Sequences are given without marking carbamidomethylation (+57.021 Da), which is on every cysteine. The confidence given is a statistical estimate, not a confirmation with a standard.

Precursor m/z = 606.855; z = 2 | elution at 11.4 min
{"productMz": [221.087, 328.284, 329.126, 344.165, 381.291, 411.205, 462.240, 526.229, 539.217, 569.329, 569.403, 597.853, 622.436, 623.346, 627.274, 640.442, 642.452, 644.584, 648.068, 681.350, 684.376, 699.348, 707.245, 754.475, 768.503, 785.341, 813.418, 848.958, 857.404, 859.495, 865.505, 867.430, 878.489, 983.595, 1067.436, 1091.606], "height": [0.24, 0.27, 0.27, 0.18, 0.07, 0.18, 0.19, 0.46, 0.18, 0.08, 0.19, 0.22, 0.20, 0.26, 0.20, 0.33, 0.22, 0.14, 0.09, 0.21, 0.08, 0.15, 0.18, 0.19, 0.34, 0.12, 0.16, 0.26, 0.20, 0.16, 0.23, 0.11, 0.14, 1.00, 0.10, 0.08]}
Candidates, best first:
1) TQTNQAPLVIK (fairly high, 90%)
Calculated mass: 1211.6874 Da
Share of listed intensity explained: 33%
Neutral mass: 1211.695 Da
Order not fixed by the main ion series: T1-Q2, T3-N4, P7-K11
Peak annotations: 569.403 -> y5; 640.442 -> y6; 768.503 -> y7; 983.595 -> y9; 865.505 -> y8-NH3; 627.274 -> b6-NH3; 597.853 -> precursor-H2O++

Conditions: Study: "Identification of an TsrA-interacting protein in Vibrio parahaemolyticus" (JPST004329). TsrA-His6 immobilised on Ni-NTA beads and incubated with V. parahaemolyticus lysate; bound proteins separated by SDS-PAGE, Coomassie stained, ~17 kDa band excised for LC-MS/MS protein identification. Sample conditions: organism: Vibrio parahaemolyticus; strain: RIMD2210633. Proteolysis was carried out with trypsin.